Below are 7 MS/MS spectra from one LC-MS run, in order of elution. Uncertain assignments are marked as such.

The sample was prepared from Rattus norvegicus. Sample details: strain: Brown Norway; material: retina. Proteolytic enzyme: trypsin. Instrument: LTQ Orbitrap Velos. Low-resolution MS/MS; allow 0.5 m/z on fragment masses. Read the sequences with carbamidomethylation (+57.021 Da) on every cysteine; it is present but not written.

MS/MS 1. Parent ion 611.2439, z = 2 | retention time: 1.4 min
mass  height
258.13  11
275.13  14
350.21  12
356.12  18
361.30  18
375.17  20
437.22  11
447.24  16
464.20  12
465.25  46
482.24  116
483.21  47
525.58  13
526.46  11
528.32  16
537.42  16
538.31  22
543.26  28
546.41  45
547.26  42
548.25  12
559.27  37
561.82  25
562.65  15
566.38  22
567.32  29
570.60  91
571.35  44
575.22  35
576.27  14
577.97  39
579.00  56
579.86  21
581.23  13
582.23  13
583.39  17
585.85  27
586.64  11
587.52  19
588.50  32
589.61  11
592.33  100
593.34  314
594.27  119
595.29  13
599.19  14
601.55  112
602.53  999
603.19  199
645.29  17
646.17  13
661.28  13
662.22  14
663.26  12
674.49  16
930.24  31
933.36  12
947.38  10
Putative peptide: QCMQDM[Oxidation]HQK [highly likely]; else QCM[Oxidation]QDMHQK [less likely]
Protein match: Phosducin (Pdc, P20942); Observed mass: 1220.473 Da; Residues whose order the peaks leave open: Q1-D5, M6-K9
Marked peaks (top candidate): 559.27 (y4) | 602.53 (precursor-H2O²⁺) | 603.19 (precursor-NH3²⁺) | 930.24 (b7-NH3)

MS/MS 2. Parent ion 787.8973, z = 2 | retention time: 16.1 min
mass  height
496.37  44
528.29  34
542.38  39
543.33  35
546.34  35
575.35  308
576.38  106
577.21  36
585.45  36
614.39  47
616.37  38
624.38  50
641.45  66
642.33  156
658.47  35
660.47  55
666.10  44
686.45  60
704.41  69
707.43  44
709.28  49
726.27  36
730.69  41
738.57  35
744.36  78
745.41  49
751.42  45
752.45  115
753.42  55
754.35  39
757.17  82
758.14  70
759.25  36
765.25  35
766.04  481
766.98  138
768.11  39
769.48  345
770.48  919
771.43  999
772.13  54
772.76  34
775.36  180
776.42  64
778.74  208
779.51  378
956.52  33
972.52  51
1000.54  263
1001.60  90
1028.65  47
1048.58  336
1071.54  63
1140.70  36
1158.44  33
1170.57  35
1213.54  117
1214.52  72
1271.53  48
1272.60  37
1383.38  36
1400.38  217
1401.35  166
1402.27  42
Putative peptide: TGSVGQNRAEASLER [almost certain]
Observed mass: 1573.780 Da; Residues whose order the peaks leave open: T1-R8, S12-R15
Marked peaks: 575.35 (y5) | 576.38 (y5 iso1) | 686.45 (y6-H2O) | 704.41 (y6) | 775.36 (y7) | 776.42 (y7 iso1) | 778.74 (precursor-H2O²⁺) | 972.52 (a10) | 1000.54 (b10) | 1001.60 (b10 iso1) | 1071.54 (b11) | 1213.54 (y11-NH3) | 1214.52 (y11-NH3 iso1)

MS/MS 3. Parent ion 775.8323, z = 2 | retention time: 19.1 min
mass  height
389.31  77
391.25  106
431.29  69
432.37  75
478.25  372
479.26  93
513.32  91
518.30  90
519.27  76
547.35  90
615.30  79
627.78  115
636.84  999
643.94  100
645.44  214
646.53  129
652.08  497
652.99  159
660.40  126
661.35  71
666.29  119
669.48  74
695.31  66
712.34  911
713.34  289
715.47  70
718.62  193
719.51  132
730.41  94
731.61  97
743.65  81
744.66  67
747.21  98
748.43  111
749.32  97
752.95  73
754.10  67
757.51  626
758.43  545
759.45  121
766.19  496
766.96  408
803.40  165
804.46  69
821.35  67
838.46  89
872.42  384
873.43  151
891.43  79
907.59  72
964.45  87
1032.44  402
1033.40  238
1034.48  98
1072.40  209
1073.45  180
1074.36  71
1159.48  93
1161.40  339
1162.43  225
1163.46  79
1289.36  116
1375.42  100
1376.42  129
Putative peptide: LFQECCPHSTDR with an M+1 precursor [highly likely]
Observed mass: 1549.650 Da (M+1 peak); Residues whose order the peaks leave open: L1-F2, T10-D11
Marked peaks: 389.31 (b3) | 391.25 (y3) | 478.25 (y4) | 479.26 (y4 iso1) | 518.30 (b4) | 615.30 (y5) | 645.44 (y10²⁺) | 660.40 (b5-H2O) | 695.31 (y6-NH3) | 712.34 (y6) | 713.34 (y6 iso1) | 766.19 (precursor-H2O²⁺) | 821.35 (b6-NH3) | 838.46 (b6) | 872.42 (y7) | 873.43 (y7 iso1) | 1032.44 (y8) | 1033.40 (y8 iso1) | 1072.40 (b8) | 1073.45 (b8 iso1) | 1159.48 (b9) | 1161.40 (y9) | 1162.43 (y9 iso1) | 1375.42 (b11)

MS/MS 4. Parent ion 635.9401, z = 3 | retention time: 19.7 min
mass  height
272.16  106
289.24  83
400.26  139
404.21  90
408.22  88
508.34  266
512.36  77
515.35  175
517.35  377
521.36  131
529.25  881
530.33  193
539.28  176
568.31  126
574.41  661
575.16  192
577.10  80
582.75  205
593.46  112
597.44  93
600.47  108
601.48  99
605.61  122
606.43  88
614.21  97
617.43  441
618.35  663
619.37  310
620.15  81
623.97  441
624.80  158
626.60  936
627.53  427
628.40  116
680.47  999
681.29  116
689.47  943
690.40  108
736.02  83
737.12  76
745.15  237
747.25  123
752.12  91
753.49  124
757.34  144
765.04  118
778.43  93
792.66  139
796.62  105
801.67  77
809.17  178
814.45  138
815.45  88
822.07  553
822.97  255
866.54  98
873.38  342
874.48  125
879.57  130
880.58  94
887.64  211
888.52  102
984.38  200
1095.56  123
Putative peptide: AAEQEPSCPGTCDVQTR [almost certain]
Protein match: Isoform 3 of Cyclic nucleotide-gated channel beta-1 (Cngb1, A0A8I5ZN27-3); Observed mass: 1904.798 Da; Residues whose order the peaks leave open: A1-E3, P6-S7, P9-G10, D13-V14, Q15-T16
Marked peaks: 272.16 (b3) | 400.26 (b4) | 404.21 (y3) | 512.36 (b5-NH3) | 517.35 (y9²⁺) | 529.25 (b5) | 530.33 (b5 iso1) | 597.44 (y10²⁺) | 618.35 (y5) | 619.37 (y5 iso1) | 689.47 (y12²⁺) | 752.12 (b14²⁺) | 778.43 (y6) | 866.54 (b16²⁺) | 873.38 (b8) | 874.48 (b8 iso1) | 879.57 (y7) | 880.58 (y7 iso1)

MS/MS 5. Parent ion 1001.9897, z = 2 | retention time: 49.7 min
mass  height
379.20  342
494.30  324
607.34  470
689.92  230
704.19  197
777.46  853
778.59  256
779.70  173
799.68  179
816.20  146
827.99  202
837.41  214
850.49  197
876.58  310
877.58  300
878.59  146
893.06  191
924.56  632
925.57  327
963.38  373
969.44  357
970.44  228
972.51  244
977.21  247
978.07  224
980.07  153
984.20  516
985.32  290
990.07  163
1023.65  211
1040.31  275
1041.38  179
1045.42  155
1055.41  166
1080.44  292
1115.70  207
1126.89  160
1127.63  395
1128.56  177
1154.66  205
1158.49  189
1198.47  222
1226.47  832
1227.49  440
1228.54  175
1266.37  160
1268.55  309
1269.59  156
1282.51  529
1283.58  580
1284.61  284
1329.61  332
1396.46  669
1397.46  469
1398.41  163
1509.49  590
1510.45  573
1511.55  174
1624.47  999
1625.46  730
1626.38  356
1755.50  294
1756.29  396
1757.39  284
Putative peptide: AFLNCDRYSVGLLDMTK [almost certain]
Protein match: Phosphodiesterase (Pde6a, D3Z8C9); Observed mass: 2001.965 Da; Residues whose order the peaks leave open: A1-F2, L3-D6, R7-Y8, M15-K17
Marked peaks: 379.20 (y3) | 494.30 (y4) | 607.34 (y5) | 704.19 (b6-NH3) | 777.46 (y7) | 778.59 (y7 iso1) | 876.58 (y8) | 893.06 (y15²⁺) | 963.38 (y9) | 1040.31 (b8) | 1041.38 (b8 iso1) | 1127.63 (b9) | 1128.56 (b9 iso1) | 1226.47 (b10) | 1227.49 (b10 iso1) | 1282.51 (y11) | 1283.58 (b11) | 1284.61 (b11 iso1) | 1396.46 (b12) | 1397.46 (b12 iso1)

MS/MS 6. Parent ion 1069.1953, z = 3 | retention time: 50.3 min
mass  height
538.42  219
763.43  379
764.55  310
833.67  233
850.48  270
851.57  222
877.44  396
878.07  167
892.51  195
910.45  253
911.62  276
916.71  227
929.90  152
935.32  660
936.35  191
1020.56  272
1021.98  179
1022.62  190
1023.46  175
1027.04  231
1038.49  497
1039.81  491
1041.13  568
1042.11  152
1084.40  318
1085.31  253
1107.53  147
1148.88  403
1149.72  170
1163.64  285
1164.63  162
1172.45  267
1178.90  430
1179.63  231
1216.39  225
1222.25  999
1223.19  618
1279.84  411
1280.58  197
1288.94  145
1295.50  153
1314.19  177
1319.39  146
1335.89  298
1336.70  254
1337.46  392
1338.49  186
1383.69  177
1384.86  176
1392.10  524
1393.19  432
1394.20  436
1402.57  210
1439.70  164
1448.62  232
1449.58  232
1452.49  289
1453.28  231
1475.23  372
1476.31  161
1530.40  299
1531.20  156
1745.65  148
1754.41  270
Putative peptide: unassigned
Observed mass: 3204.564 Da

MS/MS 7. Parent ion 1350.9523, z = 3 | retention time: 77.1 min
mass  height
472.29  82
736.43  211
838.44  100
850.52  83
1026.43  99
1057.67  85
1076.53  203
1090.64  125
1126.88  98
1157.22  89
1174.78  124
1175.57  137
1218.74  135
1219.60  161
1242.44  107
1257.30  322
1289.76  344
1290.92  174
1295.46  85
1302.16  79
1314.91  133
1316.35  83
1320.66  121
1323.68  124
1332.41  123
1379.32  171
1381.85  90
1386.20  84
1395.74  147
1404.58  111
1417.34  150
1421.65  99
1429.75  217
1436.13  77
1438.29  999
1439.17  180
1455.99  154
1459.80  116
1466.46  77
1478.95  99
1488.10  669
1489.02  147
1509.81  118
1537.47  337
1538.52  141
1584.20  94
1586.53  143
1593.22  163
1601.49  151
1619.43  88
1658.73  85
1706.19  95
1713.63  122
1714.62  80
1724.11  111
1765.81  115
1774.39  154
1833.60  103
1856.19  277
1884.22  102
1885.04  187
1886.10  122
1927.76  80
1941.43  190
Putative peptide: unknown
Observed mass: 4049.835 Da